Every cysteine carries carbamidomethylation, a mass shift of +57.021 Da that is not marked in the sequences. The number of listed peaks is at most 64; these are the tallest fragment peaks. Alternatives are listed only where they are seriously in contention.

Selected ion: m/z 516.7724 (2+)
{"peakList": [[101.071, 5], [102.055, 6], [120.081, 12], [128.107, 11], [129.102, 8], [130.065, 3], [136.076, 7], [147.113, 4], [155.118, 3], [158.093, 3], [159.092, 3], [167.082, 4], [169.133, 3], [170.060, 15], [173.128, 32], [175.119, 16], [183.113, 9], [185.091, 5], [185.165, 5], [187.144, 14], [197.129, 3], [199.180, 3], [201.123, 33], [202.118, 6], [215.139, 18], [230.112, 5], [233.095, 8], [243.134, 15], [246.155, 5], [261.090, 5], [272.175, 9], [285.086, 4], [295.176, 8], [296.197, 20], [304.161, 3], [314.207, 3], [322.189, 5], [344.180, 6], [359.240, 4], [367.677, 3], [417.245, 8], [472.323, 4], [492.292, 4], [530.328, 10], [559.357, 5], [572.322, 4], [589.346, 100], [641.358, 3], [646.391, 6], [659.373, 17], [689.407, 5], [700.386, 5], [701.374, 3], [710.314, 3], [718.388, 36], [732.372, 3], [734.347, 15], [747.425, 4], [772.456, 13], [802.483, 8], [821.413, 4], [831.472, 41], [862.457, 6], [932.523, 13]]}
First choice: EMIEILER
Conf.: high
Elemental formula: C44H77N11O15S
Precursor neutral mass: 1031.530 Da
Fragment matches: 102.055 -> a_1, 158.093 -> y_1-NH3, 175.119 -> y_1, 233.095 -> a_2, 261.090 -> b_2, 304.161 -> y_2, 417.245 -> y_3, 530.328 -> y_4, 641.358 -> y_5-H2O, 659.373 -> y_5, 772.456 -> y_6
Looks chimeric with: VTIEPGLFR [z=2] - 201.123 -> b_2, 314.207 -> b_3, 322.189 -> y_2, 492.292 -> y_4, 589.346 -> y_5, 718.388 -> y_6, 831.472 -> y_7, 932.523 -> y_8

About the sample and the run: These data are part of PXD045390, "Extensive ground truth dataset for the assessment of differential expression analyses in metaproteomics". Digestion: trypsin. Peptides were fragmented with HCD and the spectra were recorded on Orbitrap Exploris 480.